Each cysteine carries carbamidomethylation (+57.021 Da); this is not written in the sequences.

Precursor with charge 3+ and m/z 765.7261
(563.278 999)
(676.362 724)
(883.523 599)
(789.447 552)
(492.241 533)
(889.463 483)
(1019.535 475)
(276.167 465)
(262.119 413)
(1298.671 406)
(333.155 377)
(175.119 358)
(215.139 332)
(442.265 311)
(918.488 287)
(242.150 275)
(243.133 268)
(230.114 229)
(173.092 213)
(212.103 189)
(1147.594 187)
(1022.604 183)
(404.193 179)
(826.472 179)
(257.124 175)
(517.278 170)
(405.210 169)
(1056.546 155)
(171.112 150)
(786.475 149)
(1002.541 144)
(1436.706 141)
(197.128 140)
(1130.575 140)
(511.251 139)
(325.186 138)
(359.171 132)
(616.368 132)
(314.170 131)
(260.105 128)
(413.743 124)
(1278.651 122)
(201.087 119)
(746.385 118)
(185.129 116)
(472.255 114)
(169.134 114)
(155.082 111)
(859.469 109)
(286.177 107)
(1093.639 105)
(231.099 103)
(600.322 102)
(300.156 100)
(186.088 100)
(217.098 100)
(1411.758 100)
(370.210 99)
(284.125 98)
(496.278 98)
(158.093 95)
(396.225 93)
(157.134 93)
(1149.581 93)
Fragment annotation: 157.134 is internal AL-28 | 158.093 is y1-17 | 175.119 is y1 | 185.129 is internal AL | 186.088 is internal NA | 197.128 is internal LT-18 | 212.103 is internal TQ-18 | 215.139 is internal LT | 230.114 is internal TQ | 231.099 is internal TE | 242.150 is internal QI | 257.124 is internal NAA | 260.105 is internal MQ | 262.119 is b2 | 276.167 is y2 | 286.177 is internal ALT | 333.155 is b3 | 370.210 is internal NAAL | 404.193 is b4 | 405.210 is y3 | 492.241 is y4 | 517.278 is b5 | 563.278 is y5 | 676.362 is y6 | 746.385 is b7 | 789.447 is y7 | 859.469 is b8 | 918.488 is y8 | 1019.535 is y9 | 1130.575 is b11-18 | 1147.594 is y10 | 1436.706 is y13
Match: FNAALTQISAMQTELLASETR
Confidence in the match: confident
Chemical formula: C98H163N27O34S
Theoretical neutral mass: 2294.1576 Da
Precursor mass error: -0.5 ppm
Bonds covered: 16 of 20
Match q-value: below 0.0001
Species: Ruegeria pomeroyi
Precursor neutral mass: 2294.156 Da
Looks chimeric with: LEAMIRPATLSDLPGLGADILK/3 at m/z 765.43, with 243.133 is b2 | 314.170 is b3 | 616.368 is y6 | 786.475 is y8 | 883.523 is y9 | 1298.671 is b12 | 1411.758 is b13

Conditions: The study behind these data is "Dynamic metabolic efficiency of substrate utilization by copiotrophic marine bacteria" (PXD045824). The study's record names Alteromonas macleodii and Ruegeria pomeroyi DSS-3. Sample conditions: strain: DSS-3; material: cells; medium: acetate. The proteins underwent trypsin digestion. The instrument used was Orbitrap Fusion.